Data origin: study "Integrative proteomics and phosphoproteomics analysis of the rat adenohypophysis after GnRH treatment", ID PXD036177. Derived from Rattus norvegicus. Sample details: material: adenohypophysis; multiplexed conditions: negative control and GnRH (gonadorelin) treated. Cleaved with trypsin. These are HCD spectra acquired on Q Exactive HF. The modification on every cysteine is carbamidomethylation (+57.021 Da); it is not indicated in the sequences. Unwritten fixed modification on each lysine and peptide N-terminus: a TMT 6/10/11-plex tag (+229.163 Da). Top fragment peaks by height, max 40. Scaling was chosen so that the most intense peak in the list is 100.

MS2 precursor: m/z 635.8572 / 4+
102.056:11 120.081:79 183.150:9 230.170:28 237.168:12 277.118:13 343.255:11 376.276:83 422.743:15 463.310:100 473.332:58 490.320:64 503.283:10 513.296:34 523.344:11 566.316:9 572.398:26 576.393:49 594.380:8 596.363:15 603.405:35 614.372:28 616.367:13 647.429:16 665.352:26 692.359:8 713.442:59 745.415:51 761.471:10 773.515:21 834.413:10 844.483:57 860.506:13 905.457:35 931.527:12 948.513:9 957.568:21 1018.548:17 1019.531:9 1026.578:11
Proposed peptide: NVFDEAILAALEPPETQPK
Confidence: probable
PTMs: only the fixed ones; Calculated monoisotopic mass: 2539.3940 Da; Backbone bonds with an ion: 6 of 18; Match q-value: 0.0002; Precursor neutral mass: 2539.400 Da; Order not shown by the fragments: N1-E5, L8-E12, P13-Q17
Assigned peaks:
102.056	immonium E
120.081	immonium F
230.170	whole tag
237.168	y2^2+
376.276	y1
473.332	y2
513.296	y7^2+
834.413	b5
905.457	b6
1018.548	b7
Likely interfering peptide: LPSSVFASEFEEDVGLLNK/4 at m/z 635.60, with y2 490.320, y3 603.405, b4 614.372, b5 713.442, b6 860.506